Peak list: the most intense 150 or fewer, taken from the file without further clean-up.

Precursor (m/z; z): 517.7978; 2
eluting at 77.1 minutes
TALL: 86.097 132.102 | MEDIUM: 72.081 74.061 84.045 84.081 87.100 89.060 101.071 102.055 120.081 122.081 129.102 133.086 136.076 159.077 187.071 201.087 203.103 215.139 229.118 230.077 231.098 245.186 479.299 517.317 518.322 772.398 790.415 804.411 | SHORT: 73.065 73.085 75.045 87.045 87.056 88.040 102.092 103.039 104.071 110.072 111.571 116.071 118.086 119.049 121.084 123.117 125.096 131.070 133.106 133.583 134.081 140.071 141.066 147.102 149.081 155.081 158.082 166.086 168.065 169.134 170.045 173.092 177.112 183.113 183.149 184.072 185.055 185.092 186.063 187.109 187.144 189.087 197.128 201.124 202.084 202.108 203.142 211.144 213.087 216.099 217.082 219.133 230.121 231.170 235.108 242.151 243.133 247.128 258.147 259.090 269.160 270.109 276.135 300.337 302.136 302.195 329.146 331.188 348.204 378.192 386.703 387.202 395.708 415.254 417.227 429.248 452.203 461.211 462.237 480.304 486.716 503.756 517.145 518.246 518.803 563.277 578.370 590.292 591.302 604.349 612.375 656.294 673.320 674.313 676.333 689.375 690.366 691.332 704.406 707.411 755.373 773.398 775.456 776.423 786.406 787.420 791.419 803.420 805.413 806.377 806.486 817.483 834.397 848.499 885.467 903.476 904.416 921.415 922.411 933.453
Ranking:
* GEKFQVTII (prob. 80%)
Measured neutral mass: 1033.581 Da
Marked peaks:
72.08: imm(V)
73.09: imm(V)+i
74.06: imm(T)
84.05: imm(E-H2O)
84.08: imm(K-NH3)
86.10: imm(L/I)
87.10: imm(L/I)+i
101.07: imm(Q)
102.06: imm(E)
120.08: imm(F)
121.08: imm(F)+i
132.10: y1
133.11: y1+i
159.08: a2
183.11: internal-VT-H2O
187.07: b2
187.14: internal-TI-CO
197.13: internal-TI-H2O
201.12: internal-VT
215.14: internal-TI
245.19: y2
258.15: internal-EK
276.14: internal-FQ
386.70: b7-H2O²⁺
387.20: b7-H2O²⁺+i
395.71: b7²⁺
462.24: b4
590.29: b5
689.38: b6
772.40: b7-H2O
773.40: b7-H2O+i
790.42: b7
791.42: b7+i
885.47: b8-H2O
903.48: b8

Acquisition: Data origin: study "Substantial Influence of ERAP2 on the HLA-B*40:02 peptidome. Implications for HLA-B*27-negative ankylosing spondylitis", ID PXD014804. The sample comes from Homo sapiens. Experimental condition: strain: HMy2.C1R transfected with HLA-B*40:02; material: B lymphoblastoid cells; extract: HLA class I-bound peptides (W6/32 immunoaffinity, acid elution). Take into account that no protease digestion was applied to these peptides. For these measurements the instrument was Q Exactive and fragmentation was done by HCD.